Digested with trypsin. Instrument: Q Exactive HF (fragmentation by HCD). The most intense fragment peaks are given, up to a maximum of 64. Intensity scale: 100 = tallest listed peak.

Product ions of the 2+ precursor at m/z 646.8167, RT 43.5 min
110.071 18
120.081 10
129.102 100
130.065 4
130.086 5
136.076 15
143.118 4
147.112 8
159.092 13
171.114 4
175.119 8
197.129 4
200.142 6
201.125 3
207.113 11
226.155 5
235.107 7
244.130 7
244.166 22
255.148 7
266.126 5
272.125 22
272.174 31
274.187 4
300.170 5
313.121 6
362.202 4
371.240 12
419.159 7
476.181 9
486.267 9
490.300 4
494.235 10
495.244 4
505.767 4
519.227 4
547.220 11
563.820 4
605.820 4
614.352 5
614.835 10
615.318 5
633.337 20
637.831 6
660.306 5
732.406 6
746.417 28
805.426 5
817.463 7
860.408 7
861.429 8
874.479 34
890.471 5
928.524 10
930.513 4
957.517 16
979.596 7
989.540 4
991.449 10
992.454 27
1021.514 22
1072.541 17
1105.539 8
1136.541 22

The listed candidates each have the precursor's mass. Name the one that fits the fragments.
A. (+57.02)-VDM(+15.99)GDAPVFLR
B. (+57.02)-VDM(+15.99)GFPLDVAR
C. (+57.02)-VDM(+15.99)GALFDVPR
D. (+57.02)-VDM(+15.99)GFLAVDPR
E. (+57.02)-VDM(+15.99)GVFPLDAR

C - (+57.02)-VDM(+15.99)GALFDVPR. b and y ions with a match: 8 for A, 8 for B, 15 for C, 10 for D and 8 for E.

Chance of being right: 85%
Fragment ions: immonium F = 120.081; a1 = 129.102; y1 = 175.119; internal VP = 197.129; a2 = 244.130; y2-NH3 = 255.148; b2 = 272.125; y2 = 272.174; y3 = 371.240; b3 = 419.159; b4 = 476.181; y4 = 486.267; a5 = 519.227; b5 = 547.220; y5-H2O = 615.318; y5 = 633.337; b6 = 660.306; y6 = 746.417; y7 = 817.463; y8 = 874.479; y9-CH4SO = 957.517; y9 = 1021.514; y10-CH4SO = 1072.541; y10 = 1136.541